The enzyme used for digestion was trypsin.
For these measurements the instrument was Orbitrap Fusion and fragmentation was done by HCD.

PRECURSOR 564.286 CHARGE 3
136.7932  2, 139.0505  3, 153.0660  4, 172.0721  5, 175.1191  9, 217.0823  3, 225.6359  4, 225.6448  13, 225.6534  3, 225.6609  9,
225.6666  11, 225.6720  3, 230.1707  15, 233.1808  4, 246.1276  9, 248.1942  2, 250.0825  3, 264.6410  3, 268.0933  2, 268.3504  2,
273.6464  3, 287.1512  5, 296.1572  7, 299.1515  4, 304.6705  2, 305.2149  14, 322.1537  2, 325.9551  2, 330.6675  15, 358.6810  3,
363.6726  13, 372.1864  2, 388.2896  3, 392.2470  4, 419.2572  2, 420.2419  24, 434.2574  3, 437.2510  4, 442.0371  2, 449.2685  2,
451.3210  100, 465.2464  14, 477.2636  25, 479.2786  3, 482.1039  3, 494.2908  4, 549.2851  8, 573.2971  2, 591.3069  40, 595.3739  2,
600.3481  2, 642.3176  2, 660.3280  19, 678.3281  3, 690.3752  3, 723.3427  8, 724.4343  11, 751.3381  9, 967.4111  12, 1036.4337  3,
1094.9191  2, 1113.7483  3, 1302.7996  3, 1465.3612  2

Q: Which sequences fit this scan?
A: [+304.2071]-DGNC[+57.0215]TDC[+57.0215]IK[+304.2071]
Match probability: 98%
Other candidates: none in contention

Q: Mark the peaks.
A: [(451.3210, "y1"), (591.3069, "b3"), (477.2636, "b2"), (420.2419, "b1"), (305.2149, "tag ion"), (967.4111, "b6"), (724.4343, "y3"), (751.3381, "b4"), (723.3427, "a4"), (172.0721, "internal GN"), (392.2470, "a1"), (217.0823, "internal TD"), (573.2971, "b3-H2O"), (449.2685, "a2")]

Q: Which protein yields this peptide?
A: Mitochondrial import receptor subunit TOM34 (Tomm34, Q3KRD5), residues 64 to 72.